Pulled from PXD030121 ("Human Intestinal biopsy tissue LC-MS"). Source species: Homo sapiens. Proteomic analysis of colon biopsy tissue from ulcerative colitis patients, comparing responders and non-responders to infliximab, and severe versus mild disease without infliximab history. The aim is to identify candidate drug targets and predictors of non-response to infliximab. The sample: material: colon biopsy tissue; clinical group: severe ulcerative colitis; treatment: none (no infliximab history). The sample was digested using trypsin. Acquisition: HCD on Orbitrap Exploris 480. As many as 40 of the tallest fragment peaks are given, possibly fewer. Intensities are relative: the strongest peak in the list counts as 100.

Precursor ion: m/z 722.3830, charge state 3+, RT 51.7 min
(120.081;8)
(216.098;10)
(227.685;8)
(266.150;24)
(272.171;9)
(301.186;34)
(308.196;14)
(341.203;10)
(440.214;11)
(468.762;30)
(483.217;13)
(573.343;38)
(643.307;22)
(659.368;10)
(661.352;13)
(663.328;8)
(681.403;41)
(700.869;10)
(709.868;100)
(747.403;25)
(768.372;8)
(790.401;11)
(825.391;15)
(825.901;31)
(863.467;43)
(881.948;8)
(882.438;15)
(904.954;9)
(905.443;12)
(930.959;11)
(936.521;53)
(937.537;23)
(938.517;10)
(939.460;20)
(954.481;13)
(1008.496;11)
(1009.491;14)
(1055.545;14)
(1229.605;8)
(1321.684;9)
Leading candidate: SSPPAPPLPPGSGSPGTPQALPR (good, 90%)
Elemental formula: C96H153N27O30
Calculated mass: 2164.1277 Da
Precursor error: -0.2 ppm
Matched intensity: 55%
Bonds covered: 6 of 22
Source protein: SH3 domain-binding protein 1 (SH3BP1, Q9Y3L3)
Protein positions: 585-607
Protein's organism: Homo sapiens
Precursor neutral mass: 2164.127 Da
Peak annotations:
| m/z | ion |
|---|---|
| 266.15 | int. PPA |
| 272.17 | y2 |
| 308.20 | int. PPL |
| 341.20 | y6^2 |
| 440.21 | b5 |
| 468.76 | y9^2 |
| 483.22 | int. PPGSGS |
| 661.35 | y14^2 |
| 681.40 | y6 |
| 700.87 | y15-18^2 |
| 709.87 | y15^2 |
| 747.40 | b8 |
| 863.47 | y18^2 |
| 936.52 | y9 |
| 938.52 | y20-18^2 |
| 1229.61 | b14 |
| 1321.68 | y14 |